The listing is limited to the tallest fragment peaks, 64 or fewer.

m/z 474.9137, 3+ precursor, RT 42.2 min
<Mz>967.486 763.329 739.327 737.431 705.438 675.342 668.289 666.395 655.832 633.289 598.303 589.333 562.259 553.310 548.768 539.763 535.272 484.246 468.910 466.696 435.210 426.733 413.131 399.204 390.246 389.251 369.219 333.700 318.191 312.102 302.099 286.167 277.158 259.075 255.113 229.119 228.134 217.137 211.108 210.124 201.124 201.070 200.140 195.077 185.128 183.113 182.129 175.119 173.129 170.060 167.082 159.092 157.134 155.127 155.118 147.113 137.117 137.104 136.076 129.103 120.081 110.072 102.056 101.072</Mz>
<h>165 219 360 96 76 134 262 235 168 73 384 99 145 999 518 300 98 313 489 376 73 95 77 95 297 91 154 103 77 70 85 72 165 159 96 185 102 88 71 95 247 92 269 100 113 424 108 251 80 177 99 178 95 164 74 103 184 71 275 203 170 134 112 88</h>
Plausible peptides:
- QVVEDDAIYSKR (99%)
Mods: none
Error: +3.0 ppm
Matched intensity: 61%
Backbone bonds with an ion: 9 of 11
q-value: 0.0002
Order taken from the database: Q1-V2, S10-K11
Peak annotations: {"175.119": "y1", "390.246": "y3", "553.310": "y4", "277.158": "y4++", "666.395": "y5", "333.700": "y5++", "737.431": "y6", "369.219": "y6++", "426.733": "y7++", "967.486": "y8", "484.246": "y8++", "548.768": "y9++", "598.303": "y10++", "399.204": "y10+++", "228.134": "b2", "539.763": "y9-H2O++", "210.124": "b2-H2O", "211.108": "b2-NH3", "668.289": "b6-H2O", "739.327": "b7-H2O", "101.072": "a1", "200.140": "a2", "468.910": "p-H2O+++", "157.134": "AI-CO internal", "185.128": "AI internal", "201.124": "VE-CO internal", "229.119": "VE internal", "302.099": "DDA internal", "102.056": "imm(E)", "136.076": "imm(Y)"}

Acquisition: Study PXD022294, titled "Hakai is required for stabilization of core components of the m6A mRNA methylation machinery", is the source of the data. Sample origin: Drosophila melanogaster. Experimental condition: strain: S2R+; material: cells; silac mix: Hakai knockdown (heavy) vs lacZ control knockdown (light), forward. Protein digestion was performed with trypsin. Acquisition details: instrument Q Exactive Plus, fragmentation HCD.